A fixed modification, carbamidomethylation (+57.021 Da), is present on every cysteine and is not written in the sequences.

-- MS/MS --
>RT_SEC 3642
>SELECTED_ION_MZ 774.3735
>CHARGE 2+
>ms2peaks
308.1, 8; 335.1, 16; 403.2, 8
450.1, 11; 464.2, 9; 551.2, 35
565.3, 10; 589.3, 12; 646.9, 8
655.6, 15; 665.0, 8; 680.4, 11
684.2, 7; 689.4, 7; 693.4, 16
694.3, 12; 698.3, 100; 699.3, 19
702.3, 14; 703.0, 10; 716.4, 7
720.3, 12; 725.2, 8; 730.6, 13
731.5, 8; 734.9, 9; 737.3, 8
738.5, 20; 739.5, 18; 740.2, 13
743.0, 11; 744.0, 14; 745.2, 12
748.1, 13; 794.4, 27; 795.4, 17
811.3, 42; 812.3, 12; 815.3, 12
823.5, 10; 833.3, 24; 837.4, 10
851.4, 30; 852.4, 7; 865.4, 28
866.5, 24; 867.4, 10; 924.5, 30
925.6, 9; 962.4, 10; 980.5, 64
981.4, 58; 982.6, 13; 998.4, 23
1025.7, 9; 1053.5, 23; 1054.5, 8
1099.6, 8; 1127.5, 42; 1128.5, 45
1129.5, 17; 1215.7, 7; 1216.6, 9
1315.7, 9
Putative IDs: {"YGSIFDATQTMVSK": 0.99}
Mods: none
Chemical formula: C68H106N16O23S
Calculated monoisotopic mass: 1546.7337 Da
Precursor mass error: -0.8 ppm
Share of listed intensity explained: 22%
Annotated peaks: 308.1: b3 | 403.2: b4-H2O | 464.2: y4 | 565.3: y5 | 693.4: y6 | 794.4: y7 | 795.4: y7 13C | 837.4: b8-H2O | 865.4: y8 | 962.4: y9-H2O | 980.5: y9 | 1127.5: y10 | 1215.7: b11

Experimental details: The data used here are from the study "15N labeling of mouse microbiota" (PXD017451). Recorded for this sample: organism: Mus musculus gut microbiota; material: stool; treatment: 15N-labelled diet; mixture: labelled sample plus unlabelled day 0 reference. The enzyme used for digestion was trypsin. Fragmentation: CID; instrument: LTQ Orbitrap Elite. Fragment m/z values are accurate only to about 0.5.